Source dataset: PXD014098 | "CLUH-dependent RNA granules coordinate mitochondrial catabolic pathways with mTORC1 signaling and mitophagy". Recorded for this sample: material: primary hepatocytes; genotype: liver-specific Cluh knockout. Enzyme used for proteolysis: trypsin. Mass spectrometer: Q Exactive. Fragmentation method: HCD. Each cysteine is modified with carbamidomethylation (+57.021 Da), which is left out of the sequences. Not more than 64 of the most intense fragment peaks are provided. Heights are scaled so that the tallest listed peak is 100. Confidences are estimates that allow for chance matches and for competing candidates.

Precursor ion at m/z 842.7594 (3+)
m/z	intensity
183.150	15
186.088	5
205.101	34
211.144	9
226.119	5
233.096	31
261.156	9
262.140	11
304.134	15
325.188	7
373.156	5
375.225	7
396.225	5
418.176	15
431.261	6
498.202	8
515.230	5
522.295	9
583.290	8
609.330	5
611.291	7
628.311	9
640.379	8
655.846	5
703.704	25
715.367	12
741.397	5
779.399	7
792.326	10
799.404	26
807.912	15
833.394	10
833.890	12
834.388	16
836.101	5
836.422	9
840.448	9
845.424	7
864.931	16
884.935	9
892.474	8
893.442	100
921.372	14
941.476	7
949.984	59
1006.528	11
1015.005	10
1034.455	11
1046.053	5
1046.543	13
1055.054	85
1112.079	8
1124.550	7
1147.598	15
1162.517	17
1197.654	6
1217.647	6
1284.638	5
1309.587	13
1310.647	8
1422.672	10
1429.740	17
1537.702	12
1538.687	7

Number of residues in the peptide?
Its length is 25 residues.

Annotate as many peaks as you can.
261.156 (y2) | 431.261 (y4) | 1217.647 (y11) | 609.330 (y11²⁺) | 1429.740 (y13) | 715.367 (y13²⁺) | 779.399 (y15²⁺) | 807.912 (y16²⁺) | 864.931 (y17²⁺) | 893.442 (y18²⁺) | 949.984 (y19²⁺) | 1006.528 (y20²⁺) | 1055.054 (y21²⁺) | 1112.079 (y22²⁺) | 1147.598 (y23²⁺) | 233.096 (b2) | 304.134 (b3) | 418.176 (b4) | 515.230 (b5) | 628.311 (b6) | 741.397 (b7) | 799.404 (y16-NH3²⁺) | 884.935 (y18-NH3²⁺) | 941.476 (y19-NH3²⁺) | 1046.053 (y21-H2O²⁺) | 1046.543 (y21-NH3²⁺) | 498.202 (b5-NH3) | 611.291 (b6-NH3) | 1124.550 (b23-H2O²⁺) | 205.101 (a2) | 183.150 (internal PI-CO) | 186.088 (internal AN) | 211.144 (internal PI) | 226.119 (internal GAP) | 325.188 (internal NPI) | 396.225 (internal ANPI)

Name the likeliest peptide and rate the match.
TMANPIIGNGGAPDTTARDELGLNK
Assignment confidence: high, 99%

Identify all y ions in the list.
y2, y4, y11, y13, y15, y16, y17, y18, y19, y20, y21, y22 and y23.